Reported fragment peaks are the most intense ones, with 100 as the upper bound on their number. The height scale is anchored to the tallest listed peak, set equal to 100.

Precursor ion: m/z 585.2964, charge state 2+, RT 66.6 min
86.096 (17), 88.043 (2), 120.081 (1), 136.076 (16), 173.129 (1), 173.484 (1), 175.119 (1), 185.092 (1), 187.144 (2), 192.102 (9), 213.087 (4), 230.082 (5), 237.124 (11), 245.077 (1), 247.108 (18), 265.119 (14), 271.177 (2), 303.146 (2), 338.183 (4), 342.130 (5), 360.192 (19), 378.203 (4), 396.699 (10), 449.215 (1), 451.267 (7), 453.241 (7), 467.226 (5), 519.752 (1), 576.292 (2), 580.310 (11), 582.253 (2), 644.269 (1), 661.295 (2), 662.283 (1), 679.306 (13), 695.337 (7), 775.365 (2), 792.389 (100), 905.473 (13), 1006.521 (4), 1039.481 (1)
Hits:
* YTIPDEYRI (prob. 0.99)
Molecular formula: C54H80N12O17
Theoretical neutral mass: 1168.5764 Da
Mass error: +1.5 ppm
Bonds covered: 7 of 8
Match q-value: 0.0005
Protein match: Matrin-3 (MATR3, P43243)
Protein's organism: Homo sapiens
Precursor neutral mass: 1168.578 Da
Peak annotations:
| m/z | ion |
|---|---|
| 86.096 | immonium L/I |
| 136.076 | immonium Y |
| 185.092 | int(PD-28) |
| 213.087 | int(PD) |
| 237.124 | a_2 |
| 245.077 | int(DE) |
| 247.108 | b_2-18 |
| 265.119 | b_2 |
| 271.177 | y_2-17 |
| 342.130 | int(PDE) |
| 360.192 | b_3-18 |
| 378.203 | b_3 |
| 396.699 | y_6^2+ |
| 449.215 | int(EYR) |
| 451.267 | y_3 |
| 453.241 | y_7^2+ |
| 519.752 | b_8^2+ |
| 576.292 | parent-18^2+ |
| 580.310 | y_4 |
| 661.295 | int(PDEYR) |
| 695.337 | y_5 |
| 775.365 | y_6-17 |
| 792.389 | y_6 |
| 905.473 | y_7 |
| 1006.521 | y_8 |

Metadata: The sample was taken from Homo sapiens. The sample: run type: fraction series; strain: SK-N-MC expressing HLA-A*02:01; material: cells; health: Ewing sarcoma; treatment: interferon gamma; dose: 100 IU/mL; time: 24 h; extract: HLA class I peptides (bb7.2 immunoprecipitation); fraction: 2. Digestion protocol: none (no protease). Which instrument and fragmentation? Orbitrap Fusion and HCD.